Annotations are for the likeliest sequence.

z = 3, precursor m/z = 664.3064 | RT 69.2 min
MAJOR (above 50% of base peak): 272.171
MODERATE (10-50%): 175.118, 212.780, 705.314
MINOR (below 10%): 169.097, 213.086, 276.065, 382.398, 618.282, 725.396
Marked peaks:
  272.171 y2
  175.118 y1
  213.086 int. PD
  725.396 y7
  169.097 int. PA
  276.065 int. C(cam)D
Sequence: MFC(cam)DITTPDGQPAVADPR
How sure: 55%
Competing matches: MFC(cam)DLTTPDGQPAVADPR (prob. 5%)
Mass alone cannot separate the I and L versions.
Precursor neutral mass: 1989.897 Da

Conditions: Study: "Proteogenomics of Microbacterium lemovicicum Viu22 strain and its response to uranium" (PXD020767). Derived from Microbacterium sp. LEw-1055. The digestion used trypsin. MS used: Q Exactive HF.